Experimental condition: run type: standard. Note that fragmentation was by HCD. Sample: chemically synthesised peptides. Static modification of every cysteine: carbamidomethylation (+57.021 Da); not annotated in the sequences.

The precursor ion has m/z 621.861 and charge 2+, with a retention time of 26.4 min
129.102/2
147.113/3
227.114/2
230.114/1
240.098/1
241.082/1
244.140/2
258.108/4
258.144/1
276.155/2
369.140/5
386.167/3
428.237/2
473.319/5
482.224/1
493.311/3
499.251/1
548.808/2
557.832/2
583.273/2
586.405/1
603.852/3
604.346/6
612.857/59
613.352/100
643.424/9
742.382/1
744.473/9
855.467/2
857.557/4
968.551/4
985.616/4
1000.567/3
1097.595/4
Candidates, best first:
1. QEQLTGIGRIK, probability 99%
Modified residues: none | Formula: C53H95N17O17 | Monoisotopic mass: 1241.7092 Da | Bond coverage: 8 of 10 | Measured neutral mass: 1241.707 Da
Identified fragments:
- 129.102: y1-H2O
- 147.113: y1
- 230.114: a2
- 240.098: b2-H2O
- 241.082: b2-NH3
- 258.108: b2
- 369.140: b3-NH3
- 386.167: b3
- 473.319: y4
- 482.224: b4-NH3
- 493.311: y9^2
- 499.251: b4
- 548.808: b10^2
- 557.832: y10^2
- 583.273: b5-NH3
- 586.405: y5
- 612.857: prec-H2O^2
- 613.352: prec-NH3^2
- 643.424: y6
- 744.473: y7
- 857.557: y8
- 985.616: y9